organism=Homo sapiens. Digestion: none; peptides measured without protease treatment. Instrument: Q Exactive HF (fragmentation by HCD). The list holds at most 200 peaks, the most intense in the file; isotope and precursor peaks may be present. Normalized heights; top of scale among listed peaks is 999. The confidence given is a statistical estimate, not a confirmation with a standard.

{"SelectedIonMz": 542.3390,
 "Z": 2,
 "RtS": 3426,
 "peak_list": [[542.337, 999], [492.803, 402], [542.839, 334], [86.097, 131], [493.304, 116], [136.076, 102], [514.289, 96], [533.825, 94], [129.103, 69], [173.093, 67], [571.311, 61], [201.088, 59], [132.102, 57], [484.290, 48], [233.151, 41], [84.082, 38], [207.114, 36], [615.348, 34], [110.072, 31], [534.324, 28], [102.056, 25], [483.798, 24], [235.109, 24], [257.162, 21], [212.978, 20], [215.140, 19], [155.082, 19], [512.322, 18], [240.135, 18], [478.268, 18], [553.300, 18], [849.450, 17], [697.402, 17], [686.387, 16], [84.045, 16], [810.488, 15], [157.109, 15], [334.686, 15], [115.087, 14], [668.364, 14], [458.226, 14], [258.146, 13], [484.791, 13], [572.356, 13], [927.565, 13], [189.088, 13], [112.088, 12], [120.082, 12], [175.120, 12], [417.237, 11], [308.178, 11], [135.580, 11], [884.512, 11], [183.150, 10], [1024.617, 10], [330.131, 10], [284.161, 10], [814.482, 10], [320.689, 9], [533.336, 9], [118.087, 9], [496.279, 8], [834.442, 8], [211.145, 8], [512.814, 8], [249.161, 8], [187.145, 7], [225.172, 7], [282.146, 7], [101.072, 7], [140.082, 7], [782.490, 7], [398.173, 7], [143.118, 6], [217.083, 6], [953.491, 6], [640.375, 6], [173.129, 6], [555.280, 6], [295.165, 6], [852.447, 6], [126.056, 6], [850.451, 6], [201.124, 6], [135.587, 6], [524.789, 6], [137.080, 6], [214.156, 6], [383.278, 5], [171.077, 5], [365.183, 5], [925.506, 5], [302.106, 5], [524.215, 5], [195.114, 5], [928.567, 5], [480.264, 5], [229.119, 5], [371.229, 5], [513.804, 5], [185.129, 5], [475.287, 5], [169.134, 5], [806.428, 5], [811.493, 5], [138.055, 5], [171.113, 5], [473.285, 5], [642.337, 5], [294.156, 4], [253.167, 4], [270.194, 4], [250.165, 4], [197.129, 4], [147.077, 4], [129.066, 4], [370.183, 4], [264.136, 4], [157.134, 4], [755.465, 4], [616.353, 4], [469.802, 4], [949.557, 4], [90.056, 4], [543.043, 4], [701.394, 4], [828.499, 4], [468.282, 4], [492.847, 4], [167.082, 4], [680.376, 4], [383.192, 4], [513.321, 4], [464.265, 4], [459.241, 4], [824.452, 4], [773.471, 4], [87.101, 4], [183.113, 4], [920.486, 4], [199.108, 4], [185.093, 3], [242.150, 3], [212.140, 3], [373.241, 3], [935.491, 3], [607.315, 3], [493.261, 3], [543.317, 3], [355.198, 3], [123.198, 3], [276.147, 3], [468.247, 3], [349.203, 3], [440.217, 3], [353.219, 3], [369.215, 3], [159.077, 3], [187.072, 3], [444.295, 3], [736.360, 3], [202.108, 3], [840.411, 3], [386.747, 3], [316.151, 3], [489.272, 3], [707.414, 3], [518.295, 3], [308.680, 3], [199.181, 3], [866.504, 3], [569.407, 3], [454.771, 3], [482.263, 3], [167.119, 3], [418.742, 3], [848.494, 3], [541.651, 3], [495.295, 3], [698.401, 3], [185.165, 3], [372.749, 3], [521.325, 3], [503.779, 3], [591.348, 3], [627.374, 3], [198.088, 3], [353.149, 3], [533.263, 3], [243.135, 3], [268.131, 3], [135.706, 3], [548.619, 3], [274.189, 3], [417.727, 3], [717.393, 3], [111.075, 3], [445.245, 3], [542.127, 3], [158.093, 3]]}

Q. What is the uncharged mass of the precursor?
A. 1082.663 Da, i.e. (m/z − 1.00728) × 2.

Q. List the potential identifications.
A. RLLEQGIRV
Reliability: confident, 99%

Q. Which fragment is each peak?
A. 118.087: y1 | 274.189: y2 | 444.295: y4 | 572.356: y5 | 701.394: y6 | 814.482: y7 | 927.565: y8 | 270.194: b2 | 383.278: b3 | 512.322: b4 | 640.375: b5 | 697.402: b6 | 349.203: b6++ | 810.488: b7 | 483.798: b8++ | 257.162: y2-NH3 | 253.167: b2-NH3 | 495.295: b4-NH3 | 680.376: b6-NH3 | 949.557: b8-NH3 | 475.287: b8-NH3++ | 782.490: a7 | 533.336: prec-H2O++ | 533.825: prec-NH3++ | 542.337: prec++ | 84.045: imm. E-H2O | 86.097: imm. L/I | 101.072: imm. Q | 102.056: imm. E | 112.088: imm. R-NH3 | 87.101: imm. L/I isotope | 513.321: b4 isotope | 534.324: prec-NH3++ isotope | 542.839: prec++ isotope | 698.401: b6 isotope | 811.493: b7 isotope | 928.567: y8 isotope
Another precursor seems to contribute: AEEKIPPSTL, 2+, precursor 542.80. Ions: 132.102: y1 | 201.088: b2 | 233.151: y2 | 330.131: b3 | 417.237: y4 | 458.226: b4 | 514.289: y5 | 571.311: b5 | 627.374: y6 | 668.364: b6 | 755.465: y7 | 852.447: b8 | 884.512: y8